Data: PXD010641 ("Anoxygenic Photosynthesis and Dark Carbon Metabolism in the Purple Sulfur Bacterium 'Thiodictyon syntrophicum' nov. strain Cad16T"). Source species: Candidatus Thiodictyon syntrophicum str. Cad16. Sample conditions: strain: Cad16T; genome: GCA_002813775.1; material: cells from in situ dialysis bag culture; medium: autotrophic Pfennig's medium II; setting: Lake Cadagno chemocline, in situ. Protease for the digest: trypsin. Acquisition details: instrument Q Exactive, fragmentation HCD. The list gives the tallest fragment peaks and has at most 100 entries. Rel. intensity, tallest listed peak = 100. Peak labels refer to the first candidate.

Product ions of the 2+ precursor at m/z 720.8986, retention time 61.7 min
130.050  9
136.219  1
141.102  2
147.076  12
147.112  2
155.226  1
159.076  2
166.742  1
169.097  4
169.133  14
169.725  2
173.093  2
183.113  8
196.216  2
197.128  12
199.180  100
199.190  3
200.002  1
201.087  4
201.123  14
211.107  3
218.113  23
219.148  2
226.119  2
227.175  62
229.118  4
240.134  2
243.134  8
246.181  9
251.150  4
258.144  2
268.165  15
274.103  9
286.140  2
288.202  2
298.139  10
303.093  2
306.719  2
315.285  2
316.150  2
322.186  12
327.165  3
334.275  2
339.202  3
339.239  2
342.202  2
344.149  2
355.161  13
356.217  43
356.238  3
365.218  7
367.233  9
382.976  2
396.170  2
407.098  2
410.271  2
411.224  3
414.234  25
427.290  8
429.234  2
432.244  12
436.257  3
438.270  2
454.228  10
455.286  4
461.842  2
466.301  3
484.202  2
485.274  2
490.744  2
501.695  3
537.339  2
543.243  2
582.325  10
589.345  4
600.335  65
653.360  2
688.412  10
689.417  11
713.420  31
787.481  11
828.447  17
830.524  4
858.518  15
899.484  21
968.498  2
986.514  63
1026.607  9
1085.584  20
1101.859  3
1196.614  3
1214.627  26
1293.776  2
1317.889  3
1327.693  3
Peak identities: 147.112 [y1 +K]; 246.181 [y2 +V]; 432.244 [y4 +GE]; 600.335 [y6 +PA]; 713.420 [y7 +L]; 828.447 [y8 +D]; 899.484 [y9 +A]; 986.514 [y10 +S]; 1085.584 [y11 +V]; 1214.627 [y12 +E]; 227.175 [b2 +LI]; 356.217 [b3 +E]; 455.286 [b4 +V]; 414.234 [y4-H2O]; 485.274 [y5-H2O]; 582.325 [y6-H2O]; 968.498 [y10-H2O]; 1196.614 [y12-H2O]; 199.180 [a2]; 427.290 [a4]; 141.102 [int. PA-CO]; 159.076 [int. SA]; 169.097 [int. PA]; 201.123 [int. EV-CO]; 211.107 [int. EV-H2O]; 226.119 [int. PAG]; 229.118 [int. EV]; 240.134 [int. VSA-H2O]; 243.134 [int. IE]; 258.144 [int. VSA]; 274.103 [int. SAD]; 286.140 [int. GEV]; 298.139 [int. EVS-H2O]; 316.150 [int. EVS]; 339.202 [int. LPAG]; 342.202 [int. IEV]; 355.161 [int. PAGE]; 429.234 [int. IEVS]; 454.228 [int. PAGEV]
Proposed peptides:
1. LIEVSADLPAGEVK, probability 99%
Modifications: none
Chemical formula: C64H109N15O22
Monoisotopic mass: 1439.7872 Da
Mass error: -3.1 ppm
Matched intensity: 70%
Backbone bonds with an ion: 10 of 13
Protein: Uncharacterized protein (THSYN_14795, A0A2K8U936)
Location: 144-157
Species: Candidatus Thiodictyon
Precursor neutral mass: 1439.783 Da
Order not shown by the fragments: P9-A10, G11-E12
Apparently also in the isolation window: LHAPVAVVAPAPVAQ (2+, m/z 720.42): 147.076 [y1]; 218.113 [y2]; 251.150 [b2]; 322.186 [b3]; 589.345 [b6]; 653.360 [y7]; 688.412 [b7]; 787.481 [b8]; 858.518 [b9]; 1026.607 [b11]